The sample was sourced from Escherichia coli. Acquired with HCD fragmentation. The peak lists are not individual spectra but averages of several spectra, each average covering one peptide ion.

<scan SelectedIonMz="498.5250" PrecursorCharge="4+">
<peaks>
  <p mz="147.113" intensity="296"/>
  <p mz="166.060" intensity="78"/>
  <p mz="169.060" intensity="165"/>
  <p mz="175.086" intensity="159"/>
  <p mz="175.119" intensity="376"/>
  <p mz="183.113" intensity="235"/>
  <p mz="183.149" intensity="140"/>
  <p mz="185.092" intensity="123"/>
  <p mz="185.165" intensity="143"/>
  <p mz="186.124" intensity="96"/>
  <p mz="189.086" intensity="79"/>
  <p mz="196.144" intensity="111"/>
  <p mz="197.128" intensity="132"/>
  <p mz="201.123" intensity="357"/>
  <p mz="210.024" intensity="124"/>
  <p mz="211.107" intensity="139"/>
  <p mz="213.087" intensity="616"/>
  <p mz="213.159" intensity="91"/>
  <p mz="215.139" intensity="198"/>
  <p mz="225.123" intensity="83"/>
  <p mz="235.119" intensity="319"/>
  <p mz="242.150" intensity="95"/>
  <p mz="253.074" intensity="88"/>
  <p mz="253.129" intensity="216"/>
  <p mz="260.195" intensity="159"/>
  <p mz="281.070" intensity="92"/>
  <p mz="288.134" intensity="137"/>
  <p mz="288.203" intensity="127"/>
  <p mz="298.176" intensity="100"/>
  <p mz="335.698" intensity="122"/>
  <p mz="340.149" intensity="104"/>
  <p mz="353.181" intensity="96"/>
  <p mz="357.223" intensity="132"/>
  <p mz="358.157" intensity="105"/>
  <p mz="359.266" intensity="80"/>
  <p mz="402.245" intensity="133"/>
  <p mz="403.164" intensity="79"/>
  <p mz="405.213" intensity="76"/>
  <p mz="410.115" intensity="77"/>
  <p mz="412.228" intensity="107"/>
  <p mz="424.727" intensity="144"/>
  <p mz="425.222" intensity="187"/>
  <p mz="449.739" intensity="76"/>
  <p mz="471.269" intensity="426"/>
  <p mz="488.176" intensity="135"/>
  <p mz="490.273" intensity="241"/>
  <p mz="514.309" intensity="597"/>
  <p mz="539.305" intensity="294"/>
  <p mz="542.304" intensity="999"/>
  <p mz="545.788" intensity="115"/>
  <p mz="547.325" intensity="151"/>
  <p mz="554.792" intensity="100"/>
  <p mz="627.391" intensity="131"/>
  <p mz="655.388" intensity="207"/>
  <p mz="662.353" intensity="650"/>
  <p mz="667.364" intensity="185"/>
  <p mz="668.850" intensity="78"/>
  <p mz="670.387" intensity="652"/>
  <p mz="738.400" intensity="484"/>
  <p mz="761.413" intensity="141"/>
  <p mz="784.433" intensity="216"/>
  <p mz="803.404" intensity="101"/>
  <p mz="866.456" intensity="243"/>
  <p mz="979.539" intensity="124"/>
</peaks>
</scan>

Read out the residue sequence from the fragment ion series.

Charge 4+ and m/z 498.5250 put the neutral mass of the precursor at 1990.071 Da.

y ions read from the C-terminal end; the starting point is water plus a proton (19.018):
y1 175.119: +156.101 = R
y2 288.203: +113.084 = L/I
y3 402.245: +114.042 = N
y4 539.305: +137.060 = H
y5 667.364: +128.059 = Q
y6 738.400: +71.036 = A
y7 866.456: +128.056 = Q
y8 979.539: +113.083 = L/I
From the final y ion to the whole peptide (MH+): 1011.54 = a gap, not read here

b series (read from the N-terminus; start 1.007, a proton):
b? 357.223: +356.216 = a gap, not read here
b? 471.269: +114.046 = N
b? 542.304: +71.035 = A
b? 655.388: +113.084 = L/I
b? 784.433: +129.045 = E

From b 784.433, y 979.539 and the neutral mass: 228.11 = a mass that would fit D + L/I, or E + V

What the steps support is [356.216 Da]NALE[228.11 Da]LQAQHNLR; they leave the rest open. Leu and Ile weigh the same, so both are written L.

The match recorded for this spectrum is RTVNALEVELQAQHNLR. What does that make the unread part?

356.216 = RTV (calculated 356.217)
228.11 = VE (calculated 228.111)
The peptide's calculated mass is 1990.071 Da.

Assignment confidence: 99%
Labelled peaks: 175.12: y1 | 288.20: y2 | 340.15: int(EVE-H2O) | 357.22: b3 | 358.16: int(EVE) | 402.25: y3 | 425.22: y7-NH3²⁺ | 471.27: b4 | 490.27: y8²⁺ | 514.31: a5 | 539.31: y4 | 542.30: b5 | 545.79: y9-H2O²⁺ | 554.79: y9²⁺ | 627.39: a6 | 655.39: b6 | 667.36: y5 | 668.85: y11²⁺ | 738.40: y6 | 784.43: b7 | 866.46: y7 | 979.54: y8